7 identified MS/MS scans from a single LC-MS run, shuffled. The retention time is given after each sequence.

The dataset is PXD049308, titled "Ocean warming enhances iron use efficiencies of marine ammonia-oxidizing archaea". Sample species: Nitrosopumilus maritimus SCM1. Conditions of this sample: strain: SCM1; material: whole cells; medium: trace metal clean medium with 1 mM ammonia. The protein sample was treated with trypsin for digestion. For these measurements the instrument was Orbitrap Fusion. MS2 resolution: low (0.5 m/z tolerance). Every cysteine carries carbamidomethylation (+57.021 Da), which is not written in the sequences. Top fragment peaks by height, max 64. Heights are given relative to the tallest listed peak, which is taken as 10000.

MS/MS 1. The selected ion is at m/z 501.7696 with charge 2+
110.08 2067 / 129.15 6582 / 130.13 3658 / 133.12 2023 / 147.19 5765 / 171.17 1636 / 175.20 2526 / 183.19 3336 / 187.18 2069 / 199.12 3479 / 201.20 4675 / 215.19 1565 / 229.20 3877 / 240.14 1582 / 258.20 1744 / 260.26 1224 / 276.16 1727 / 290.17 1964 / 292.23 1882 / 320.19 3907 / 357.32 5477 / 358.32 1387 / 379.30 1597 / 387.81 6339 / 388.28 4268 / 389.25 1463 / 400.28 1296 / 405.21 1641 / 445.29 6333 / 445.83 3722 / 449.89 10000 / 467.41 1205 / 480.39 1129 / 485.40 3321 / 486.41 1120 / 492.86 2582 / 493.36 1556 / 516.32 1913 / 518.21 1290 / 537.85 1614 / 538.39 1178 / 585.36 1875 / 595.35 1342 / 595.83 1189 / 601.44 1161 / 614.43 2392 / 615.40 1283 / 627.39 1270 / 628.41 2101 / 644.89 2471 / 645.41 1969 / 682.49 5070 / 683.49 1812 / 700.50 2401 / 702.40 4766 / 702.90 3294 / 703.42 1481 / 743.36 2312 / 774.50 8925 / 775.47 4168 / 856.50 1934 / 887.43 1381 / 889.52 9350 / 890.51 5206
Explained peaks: 147.19 (y1 +K); 260.26 (y2 +L); 357.32 (y3 +P); 485.40 (y4 +K); 614.43 (y5 +E); 774.50 (y6 +C); 387.81 (y6^2); 889.52 (y7 +D); 445.29 (y7^2); 229.20 (b2 +LD); 389.25 (b3 +C); 518.21 (b4 +E); 743.36 (b6 +KP); 856.50 (b7 +L); 129.15 (y1-18); 628.41 (b5-18); 201.20 (a2); 492.86 (precursor-18^2); 358.32 (y3+i); 486.41 (y4+i); 615.40 (y5+i); 775.47 (y6+i); 890.51 (y7+i)
What it could be:
1. LDCEKPLK, 99%
Elution time: 5.5 minutes

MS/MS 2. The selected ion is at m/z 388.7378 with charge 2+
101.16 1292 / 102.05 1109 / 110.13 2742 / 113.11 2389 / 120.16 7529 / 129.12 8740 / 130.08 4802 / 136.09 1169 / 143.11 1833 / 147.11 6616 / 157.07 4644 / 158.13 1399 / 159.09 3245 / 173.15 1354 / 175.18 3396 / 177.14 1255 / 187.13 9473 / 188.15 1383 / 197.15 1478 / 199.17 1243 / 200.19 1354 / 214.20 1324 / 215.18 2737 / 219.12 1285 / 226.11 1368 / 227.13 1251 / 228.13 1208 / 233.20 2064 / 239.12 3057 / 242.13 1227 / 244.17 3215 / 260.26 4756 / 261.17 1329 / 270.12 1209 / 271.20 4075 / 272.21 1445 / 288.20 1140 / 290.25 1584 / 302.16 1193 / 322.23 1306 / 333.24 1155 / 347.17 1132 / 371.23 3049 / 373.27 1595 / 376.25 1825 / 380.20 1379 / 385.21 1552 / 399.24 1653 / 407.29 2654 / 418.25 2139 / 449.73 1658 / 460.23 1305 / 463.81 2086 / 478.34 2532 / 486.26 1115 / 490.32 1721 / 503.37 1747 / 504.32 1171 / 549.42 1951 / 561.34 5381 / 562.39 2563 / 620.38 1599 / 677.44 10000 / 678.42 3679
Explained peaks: 147.11 (y1 +K); 260.26 (y2 +L); 407.29 (y3 +F); 478.34 (y4 +A); 549.42 (y5 +A); 620.38 (y6 +A); 677.44 (y7 +G); 157.07 (b2 +VG); 228.13 (b3 +A); 129.12 (a2); 200.19 (a3); 120.16 (imm(F)); 678.42 (y7+i)
What it could be:
1. VGAAAFLK, 99%
Elution time: 19.0 minutes

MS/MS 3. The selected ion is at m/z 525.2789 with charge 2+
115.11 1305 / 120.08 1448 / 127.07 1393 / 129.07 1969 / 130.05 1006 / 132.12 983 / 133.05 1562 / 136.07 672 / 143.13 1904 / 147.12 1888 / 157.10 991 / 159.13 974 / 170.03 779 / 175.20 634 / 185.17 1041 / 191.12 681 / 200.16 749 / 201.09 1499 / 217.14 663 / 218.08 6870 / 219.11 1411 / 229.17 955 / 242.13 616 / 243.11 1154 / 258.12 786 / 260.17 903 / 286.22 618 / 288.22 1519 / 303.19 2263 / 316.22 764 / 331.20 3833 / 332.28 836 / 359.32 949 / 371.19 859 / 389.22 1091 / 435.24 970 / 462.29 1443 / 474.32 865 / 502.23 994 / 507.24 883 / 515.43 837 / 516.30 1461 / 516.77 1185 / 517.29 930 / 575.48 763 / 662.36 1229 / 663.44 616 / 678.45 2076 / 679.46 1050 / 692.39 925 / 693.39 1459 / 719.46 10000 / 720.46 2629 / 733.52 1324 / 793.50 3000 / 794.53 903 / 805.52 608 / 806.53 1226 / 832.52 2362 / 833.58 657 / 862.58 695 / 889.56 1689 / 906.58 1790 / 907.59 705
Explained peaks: 147.12 (y1 +K); 462.29 (y4 +MIA); 575.48 (y5 +I); 288.22 (y5^2); 662.36 (y6 +S); 719.46 (y7 +G); 832.52 (y8 +I); 889.56 (y9 +G); 129.07 (y1-18); 133.05 (a1); 303.19 (a3); 201.09 (y2-17 or b2-17); 218.08 (b2 or y2); 331.20 (b3 or y3); 516.30 (precursor-18^2); 663.44 (y6+i); 720.46 (y7+i); 833.58 (y8+i)
What it could be:
1. CGIGSIMIAK, 99%
Elution time: 25.0 minutes

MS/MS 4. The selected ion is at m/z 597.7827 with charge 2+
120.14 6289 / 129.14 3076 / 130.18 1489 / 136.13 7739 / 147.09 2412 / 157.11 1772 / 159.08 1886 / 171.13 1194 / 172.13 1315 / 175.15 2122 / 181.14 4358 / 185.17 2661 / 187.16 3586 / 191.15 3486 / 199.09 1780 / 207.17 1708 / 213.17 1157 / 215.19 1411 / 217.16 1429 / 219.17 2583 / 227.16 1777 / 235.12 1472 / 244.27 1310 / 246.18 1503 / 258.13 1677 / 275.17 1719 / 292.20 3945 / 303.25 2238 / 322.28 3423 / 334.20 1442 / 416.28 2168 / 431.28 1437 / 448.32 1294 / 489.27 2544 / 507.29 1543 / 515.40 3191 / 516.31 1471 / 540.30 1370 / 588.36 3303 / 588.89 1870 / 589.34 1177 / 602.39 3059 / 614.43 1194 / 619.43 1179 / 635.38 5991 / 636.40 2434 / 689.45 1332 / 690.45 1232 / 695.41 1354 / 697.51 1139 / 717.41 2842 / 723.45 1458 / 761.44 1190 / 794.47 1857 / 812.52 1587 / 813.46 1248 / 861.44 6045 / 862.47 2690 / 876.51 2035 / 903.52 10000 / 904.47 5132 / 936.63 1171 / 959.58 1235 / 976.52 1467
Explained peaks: 175.15 (y1 +R); 246.18 (y2 +A); 489.27 (y4 +NE); 602.39 (y5 +I); 717.41 (y6 +D); 903.52 (y7 +W); 292.20 (b2 +YQ); 157.11 (y1-18); 275.17 (b2-17); 588.36 (precursor-18^2); 159.08 (imm(W)); 904.47 (y7+i)
What it could be:
1. YQWDINEAR, 99%
Elution time: 21.8 minutes

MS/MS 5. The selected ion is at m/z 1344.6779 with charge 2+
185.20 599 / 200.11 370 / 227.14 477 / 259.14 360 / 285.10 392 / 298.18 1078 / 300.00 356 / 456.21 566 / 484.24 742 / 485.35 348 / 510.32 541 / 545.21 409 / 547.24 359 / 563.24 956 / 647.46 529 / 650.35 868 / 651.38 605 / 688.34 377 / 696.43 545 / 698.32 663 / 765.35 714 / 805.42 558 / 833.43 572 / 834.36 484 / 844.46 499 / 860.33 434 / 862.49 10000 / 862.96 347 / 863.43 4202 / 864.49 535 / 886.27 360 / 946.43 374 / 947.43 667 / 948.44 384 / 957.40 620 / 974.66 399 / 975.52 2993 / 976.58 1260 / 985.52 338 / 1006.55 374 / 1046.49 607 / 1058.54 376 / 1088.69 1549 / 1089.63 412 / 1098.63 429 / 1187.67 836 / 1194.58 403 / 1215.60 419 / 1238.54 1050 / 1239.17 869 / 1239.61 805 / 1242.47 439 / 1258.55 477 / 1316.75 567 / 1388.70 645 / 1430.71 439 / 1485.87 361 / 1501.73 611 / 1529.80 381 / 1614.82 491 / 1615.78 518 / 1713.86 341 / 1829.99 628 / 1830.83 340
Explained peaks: 563.24 (y5); 650.35 (y6 +S); 765.35 (y7 +D); 862.49 (y8 +P); 975.52 (y9 +I); 1088.69 (y10 +I); 1187.67 (y11 +V); 1316.75 (y12 +E); 1430.71 (y13 +N); 1529.80 (y14 +V); 1829.99 (y17 +GEN); 1238.54 (y22^2); 510.32 (b5); 696.43 (b6 +W); 1258.55 (b11); 1501.73 (b13 +NE); 1713.86 (b15 +VI); 844.46 (y8-18); 185.20 (a2); 976.58 (y9+i); 1089.63 (y10+i); 1830.83 (y17+i)
What it could be:
1. LVPEAWYGENVNEVIIPDSTESVK, 99%
Elution time: 40.7 minutes

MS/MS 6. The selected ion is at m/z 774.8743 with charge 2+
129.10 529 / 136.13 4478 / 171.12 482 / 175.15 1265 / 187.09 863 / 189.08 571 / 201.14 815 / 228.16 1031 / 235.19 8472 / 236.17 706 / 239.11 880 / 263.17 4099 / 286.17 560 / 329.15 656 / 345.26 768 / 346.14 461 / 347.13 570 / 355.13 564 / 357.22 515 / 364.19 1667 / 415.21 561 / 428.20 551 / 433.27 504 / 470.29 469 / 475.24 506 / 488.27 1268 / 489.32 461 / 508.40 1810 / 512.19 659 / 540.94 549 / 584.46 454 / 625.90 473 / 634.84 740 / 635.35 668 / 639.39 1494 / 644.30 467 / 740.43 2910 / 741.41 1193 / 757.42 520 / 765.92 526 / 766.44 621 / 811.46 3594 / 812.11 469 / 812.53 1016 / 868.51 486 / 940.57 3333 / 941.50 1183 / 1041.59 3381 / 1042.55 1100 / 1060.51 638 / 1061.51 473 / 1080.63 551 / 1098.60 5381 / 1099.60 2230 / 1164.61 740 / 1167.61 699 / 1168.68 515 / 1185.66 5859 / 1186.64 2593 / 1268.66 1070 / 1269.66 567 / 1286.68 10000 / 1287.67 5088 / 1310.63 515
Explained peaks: 175.15 (y1 +R); 345.26 (y3 +AV); 639.39 (y5 +MY); 740.43 (y6 +T); 811.46 (y7 +A); 940.57 (y8 +E); 1041.59 (y9 +T); 1098.60 (y10 +G); 1185.66 (y11 +S); 1286.68 (y12 +T); 263.17 (b2 +YV); 364.19 (b3 +T); 1080.63 (y10-18); 1167.61 (y11-18); 1268.66 (y12-18); 433.27 (b4-18); 235.19 (a2); 508.40 (y4 or b5); 765.92 (precursor-18^2); 741.41 (y6+i); 941.50 (y8+i); 1042.55 (y9+i); 1099.60 (y10+i); 1186.64 (y11+i); 1287.67 (y12+i)
What it could be:
1. YVTSGTEATMYAVR, 99%
Elution time: 19.1 minutes

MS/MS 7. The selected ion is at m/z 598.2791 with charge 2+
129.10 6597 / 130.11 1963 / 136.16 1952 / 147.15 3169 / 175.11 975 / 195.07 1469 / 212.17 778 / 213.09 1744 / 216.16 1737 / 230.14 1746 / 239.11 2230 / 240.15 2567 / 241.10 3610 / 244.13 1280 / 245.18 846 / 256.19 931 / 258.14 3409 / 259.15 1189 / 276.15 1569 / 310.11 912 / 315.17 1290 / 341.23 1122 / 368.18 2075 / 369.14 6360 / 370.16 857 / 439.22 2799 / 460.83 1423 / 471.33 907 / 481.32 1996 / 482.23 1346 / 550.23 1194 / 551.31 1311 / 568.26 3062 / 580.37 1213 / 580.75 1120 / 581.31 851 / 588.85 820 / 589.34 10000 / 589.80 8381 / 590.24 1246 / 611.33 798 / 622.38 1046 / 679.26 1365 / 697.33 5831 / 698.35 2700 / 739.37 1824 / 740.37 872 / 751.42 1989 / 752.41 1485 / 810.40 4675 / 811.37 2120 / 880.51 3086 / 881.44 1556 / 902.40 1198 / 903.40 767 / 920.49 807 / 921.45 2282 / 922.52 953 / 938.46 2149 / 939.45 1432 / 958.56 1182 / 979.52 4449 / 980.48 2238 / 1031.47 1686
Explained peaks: 147.15 (y1 +K); 276.15 (y2 +E); 439.22 (y3 +Y); 568.26 (y4 +E); 697.33 (y5 +E); 810.40 (y6 +L); 938.46 (y7 +Q); 258.14 (b2 +QE); 129.10 (y1-18); 550.23 (y4-18); 679.26 (y5-18); 921.45 (y7-17); 240.15 (b2-18); 241.10 (b2-17); 368.18 (b3-18); 369.14 (b3-17); 481.32 (b4-18); 611.33 (b5-17); 739.37 (b6-18); 902.40 (b7-18); 1031.47 (b8-18); 230.14 (a2); 920.49 (b7 or y7-18); 589.34 (precursor-18^2); 136.16 (imm(Y)); 370.16 (b3-17+i); 698.35 (y5+i); 811.37 (y6+i); 922.52 (y7-17+i); 939.45 (y7+i)
What it could be:
1. QEQLEEYEK, 99%
Elution time: 8.7 minutes